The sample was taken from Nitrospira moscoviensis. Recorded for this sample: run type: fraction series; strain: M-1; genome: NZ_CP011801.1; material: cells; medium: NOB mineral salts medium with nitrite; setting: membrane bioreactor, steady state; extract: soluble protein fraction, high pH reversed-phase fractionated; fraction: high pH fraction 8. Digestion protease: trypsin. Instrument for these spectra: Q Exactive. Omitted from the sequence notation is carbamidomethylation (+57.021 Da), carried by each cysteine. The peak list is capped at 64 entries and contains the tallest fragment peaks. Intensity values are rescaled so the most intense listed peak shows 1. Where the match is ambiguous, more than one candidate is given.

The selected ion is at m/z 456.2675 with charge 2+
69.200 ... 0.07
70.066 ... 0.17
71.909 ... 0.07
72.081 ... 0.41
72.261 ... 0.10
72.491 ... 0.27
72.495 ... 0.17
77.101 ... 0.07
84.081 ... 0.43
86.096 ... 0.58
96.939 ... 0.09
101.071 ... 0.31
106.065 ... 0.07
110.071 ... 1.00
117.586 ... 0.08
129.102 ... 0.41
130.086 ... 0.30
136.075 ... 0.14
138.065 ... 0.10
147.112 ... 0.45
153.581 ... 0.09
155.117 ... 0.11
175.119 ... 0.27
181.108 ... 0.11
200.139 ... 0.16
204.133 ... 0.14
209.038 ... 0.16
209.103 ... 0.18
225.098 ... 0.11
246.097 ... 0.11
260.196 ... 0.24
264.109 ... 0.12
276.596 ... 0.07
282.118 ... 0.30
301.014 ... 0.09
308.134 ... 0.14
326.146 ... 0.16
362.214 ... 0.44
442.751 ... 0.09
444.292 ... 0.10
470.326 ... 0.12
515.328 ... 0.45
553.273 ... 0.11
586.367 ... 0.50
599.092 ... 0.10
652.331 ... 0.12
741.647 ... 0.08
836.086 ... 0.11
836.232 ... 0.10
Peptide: GSHISAVLK
How sure: 98%
Mods: none; Chemical formula: C40H70N12O12; Precursor error: -3.5 ppm; Share of listed intensity explained: 44%; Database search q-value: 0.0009; Protein's organism: Nitrospira moscoviensis; Measured neutral mass: 910.520 Da
Interpreted peaks: y(1) +K 147.112 | y(2) +L 260.196 | b(3) +GSH 282.118 | b(6) +ISA 553.273 | b(7) +V 652.331 | y(1)-H2O 129.102 | y(1)-NH3 130.086 | b(3)-H2O 264.109 | Imm-V 72.081 | Imm-K-NH3 84.081 | Imm-L/I 86.096 | Imm-H 110.071